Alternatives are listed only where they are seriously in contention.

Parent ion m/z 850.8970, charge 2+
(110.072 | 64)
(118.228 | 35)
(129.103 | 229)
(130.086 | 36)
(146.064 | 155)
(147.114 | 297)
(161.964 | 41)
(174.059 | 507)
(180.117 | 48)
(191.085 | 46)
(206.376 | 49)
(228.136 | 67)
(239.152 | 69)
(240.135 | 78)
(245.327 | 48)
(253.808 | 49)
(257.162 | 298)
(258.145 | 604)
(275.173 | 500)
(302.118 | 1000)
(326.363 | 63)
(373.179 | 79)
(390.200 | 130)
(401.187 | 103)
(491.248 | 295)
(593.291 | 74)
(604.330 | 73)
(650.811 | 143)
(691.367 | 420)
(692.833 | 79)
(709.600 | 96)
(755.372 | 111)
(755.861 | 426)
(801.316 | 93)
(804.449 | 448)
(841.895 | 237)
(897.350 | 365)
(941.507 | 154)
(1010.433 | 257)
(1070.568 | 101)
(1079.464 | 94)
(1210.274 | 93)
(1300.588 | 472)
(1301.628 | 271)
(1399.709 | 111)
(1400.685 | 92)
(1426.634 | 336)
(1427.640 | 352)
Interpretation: (ac)-MQVDDEHLSLTDQK
How sure: very high, 99%
Elemental formula: C70H113N19O28S
Monoisotopic mass: 1699.7723 Da
Share of listed intensity explained: 86%
Bonds covered: 13 of 13
Organism: Homo sapiens
Residues whose order the peaks leave open: none
Annotated peaks: 302.118 = b_2, 258.145 = y_2-NH3, 174.059 = b_1, 275.173 = y_2, 1300.588 = y_11, 804.449 = y_7, 755.861 = y_13-NH3^2+, 691.367 = y_6, 897.350 = b_7, 1427.640 = b_12 iso1, 1426.634 = b_12, 257.162 = y_2-H2O, 147.114 = y_1, 491.248 = y_4, 1010.433 = b_8, 841.895 = precursor-H2O^2+, 129.103 = y_1-H2O, 146.064 = a_1, 941.507 = y_8, 650.811 = y_11^2+, 390.200 = y_3, 755.372 = y_13-H2O^2+, 401.187 = b_3, 1070.568 = y_9, 1079.464 = b_9-H2O, 373.179 = y_3-NH3, 593.291 = y_10^2+, 604.330 = y_5, 228.136 = QV internal, 110.072 = imm(H), 130.086 = y_1-NH3

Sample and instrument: Species sampled: Homo sapiens. Fragmentation technique: HCD.